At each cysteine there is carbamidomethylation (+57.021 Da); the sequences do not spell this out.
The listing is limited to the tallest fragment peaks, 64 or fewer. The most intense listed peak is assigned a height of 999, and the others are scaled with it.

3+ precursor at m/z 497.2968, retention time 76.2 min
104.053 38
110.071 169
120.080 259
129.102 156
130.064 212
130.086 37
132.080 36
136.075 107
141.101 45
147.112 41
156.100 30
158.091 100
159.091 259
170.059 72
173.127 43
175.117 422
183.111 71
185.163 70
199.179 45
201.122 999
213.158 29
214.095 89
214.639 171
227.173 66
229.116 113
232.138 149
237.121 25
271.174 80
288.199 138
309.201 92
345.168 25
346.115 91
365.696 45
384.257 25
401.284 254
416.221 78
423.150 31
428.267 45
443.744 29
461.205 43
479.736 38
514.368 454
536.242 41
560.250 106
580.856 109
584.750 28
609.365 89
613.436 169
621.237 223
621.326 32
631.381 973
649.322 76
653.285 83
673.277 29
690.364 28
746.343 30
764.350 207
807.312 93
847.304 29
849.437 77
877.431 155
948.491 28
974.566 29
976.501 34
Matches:
1. DLTYRDIVILLR (prob. 99%)
Precursor error: +1.4 ppm | Share of listed intensity explained: 60% | Order not fixed by the main ion series: D1-L2, Y4-R5
Peak identities: {"136.075": "Y immonium", "158.091": "y1-NH3", "175.117": "y1", "185.163": "int. IV-CO", "199.179": "int. IL-CO", "201.122": "a2", "213.158": "int. IV", "227.173": "int. IL", "229.116": "b2", "271.174": "y2-NH3", "288.199": "y2", "384.257": "y3-NH3", "401.284": "y3", "514.368": "y4", "536.242": "int. TYRD", "580.856": "y9 2+", "613.436": "y5", "621.326": "a5", "631.381": "y10 2+", "649.322": "b5", "746.343": "b6-H2O", "764.350": "b6", "849.437": "a7", "877.431": "b7", "976.501": "b8"}

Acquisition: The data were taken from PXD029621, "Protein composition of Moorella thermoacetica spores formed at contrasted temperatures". This one is from Moorella thermoacetica ATCC 39073. Conditions of this sample: strain: ATCC 39073; material: spores; treatment: sporulation at 55 °C; medium: meat liver agar; extract: total spore protein extract. Digestion was done with trypsin. Instrument and fragmentation method: Exactive Plus, HCD.